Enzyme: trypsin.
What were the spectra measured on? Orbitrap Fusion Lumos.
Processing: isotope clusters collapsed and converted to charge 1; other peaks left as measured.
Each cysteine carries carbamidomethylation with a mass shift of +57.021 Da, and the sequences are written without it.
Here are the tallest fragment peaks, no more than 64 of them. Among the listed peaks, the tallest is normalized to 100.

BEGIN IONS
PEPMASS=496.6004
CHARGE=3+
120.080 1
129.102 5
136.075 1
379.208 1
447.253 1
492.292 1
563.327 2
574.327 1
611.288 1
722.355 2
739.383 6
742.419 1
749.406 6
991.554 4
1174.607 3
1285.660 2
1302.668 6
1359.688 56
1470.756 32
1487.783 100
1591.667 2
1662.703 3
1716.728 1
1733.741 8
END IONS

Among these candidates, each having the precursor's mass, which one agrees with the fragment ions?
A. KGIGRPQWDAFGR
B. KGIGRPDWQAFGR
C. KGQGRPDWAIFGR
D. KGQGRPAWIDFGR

C fits best.

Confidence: 99%
Annotation:
mz,ion
379.208,y3+
492.292,y4+
563.327,y5+
749.406,y6+
1174.607,y10+
1302.668,y11+
1359.688,y12+
739.383,b7+
722.355,b7-NH3+
1487.783,prec+
120.080,Imm-F